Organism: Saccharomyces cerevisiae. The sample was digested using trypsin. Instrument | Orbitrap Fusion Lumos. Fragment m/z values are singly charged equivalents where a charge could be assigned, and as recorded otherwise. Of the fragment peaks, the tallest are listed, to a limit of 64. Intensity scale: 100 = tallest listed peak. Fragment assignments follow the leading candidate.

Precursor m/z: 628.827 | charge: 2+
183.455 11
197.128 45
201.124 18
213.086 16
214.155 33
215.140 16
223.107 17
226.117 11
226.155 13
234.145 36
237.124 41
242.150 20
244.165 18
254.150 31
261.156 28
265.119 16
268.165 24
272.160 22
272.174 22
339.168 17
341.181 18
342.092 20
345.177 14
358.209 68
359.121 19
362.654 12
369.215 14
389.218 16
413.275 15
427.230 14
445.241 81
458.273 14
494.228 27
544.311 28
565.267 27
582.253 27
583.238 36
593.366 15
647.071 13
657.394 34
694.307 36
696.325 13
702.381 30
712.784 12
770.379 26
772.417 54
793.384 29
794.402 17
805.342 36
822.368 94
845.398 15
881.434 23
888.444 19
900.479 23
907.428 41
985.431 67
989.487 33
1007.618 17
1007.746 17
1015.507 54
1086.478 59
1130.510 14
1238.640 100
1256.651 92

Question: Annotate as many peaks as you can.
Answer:
| m/z | ion |
|---|---|
| 261.16 | y2 +NK |
| 358.21 | y3 +P |
| 445.24 | y4 +S |
| 544.31 | y5 +V |
| 657.39 | y6 +I |
| 772.42 | y7 +D |
| 900.48 | y8 +Q |
| 1015.51 | y9 +D |
| 242.15 | b2 +QL |
| 341.18 | y3-NH3 |
| 427.23 | y4-H2O |
| 339.17 | b3-H2O |
| 582.25 | b5-H2O |
| 583.24 | b5-NH3 |
| 696.33 | b6-NH3 |
| 794.40 | b7-H2O |
| 881.43 | b8-H2O |
| 214.16 | a2 |
| 1256.65 | precursor |
| 359.12 | int(DQD) |

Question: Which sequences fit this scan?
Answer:
- QLDQDIVSPNK, probability 99%

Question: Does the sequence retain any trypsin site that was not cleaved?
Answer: Missed sites: 0.

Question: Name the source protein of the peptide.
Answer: Conserved oligomeric Golgi complex subunit 5 (COG5, P53951), residues 188 to 198.